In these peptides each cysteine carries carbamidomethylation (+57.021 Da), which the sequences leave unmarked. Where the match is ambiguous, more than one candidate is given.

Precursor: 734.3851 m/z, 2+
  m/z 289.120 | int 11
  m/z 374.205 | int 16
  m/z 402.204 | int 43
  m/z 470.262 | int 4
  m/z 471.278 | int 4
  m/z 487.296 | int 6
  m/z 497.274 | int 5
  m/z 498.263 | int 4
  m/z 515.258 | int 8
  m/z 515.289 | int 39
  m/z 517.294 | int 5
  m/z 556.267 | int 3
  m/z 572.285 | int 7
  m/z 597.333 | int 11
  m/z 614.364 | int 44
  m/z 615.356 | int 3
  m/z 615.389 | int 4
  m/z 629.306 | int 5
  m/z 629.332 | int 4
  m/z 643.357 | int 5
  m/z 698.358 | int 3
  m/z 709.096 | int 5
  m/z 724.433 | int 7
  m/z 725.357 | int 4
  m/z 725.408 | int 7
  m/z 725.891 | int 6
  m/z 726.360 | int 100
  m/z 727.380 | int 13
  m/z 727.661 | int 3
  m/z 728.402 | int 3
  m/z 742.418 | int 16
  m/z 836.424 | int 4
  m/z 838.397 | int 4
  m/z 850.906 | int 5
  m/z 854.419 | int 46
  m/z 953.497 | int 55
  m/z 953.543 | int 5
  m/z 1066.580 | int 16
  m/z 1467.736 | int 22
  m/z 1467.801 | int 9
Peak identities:
mz,ion
289.120,b3
374.205,a4
402.204,b4
487.296,a5
497.274,b5-18
498.263,b5-17
515.258,y5
515.289,b5
572.285,y6
597.333,b6-17
614.364,b6
629.306,y7
726.360,y8
742.418,b7
836.424,y9-18
854.419,y9
1066.580,y11
Candidate sequences:
1. SSNLIVQPGGPGGER (prob. 0.99)
Calculated mass: 1466.7478 Da
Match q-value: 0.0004
Peptide ends: one end was not made by the enzyme
Order not fixed by the main ion series: S1-N3, P11-R15

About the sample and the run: Sampled organism(s): Arabidopsis thaliana. Sample conditions: material: seedlings; time: 10 days; extract: anti-GFP immunoprecipitation. Proteins were proteolysed with trypsin. The fragmentation method was CID, and the measurements were made on timsTOF Pro.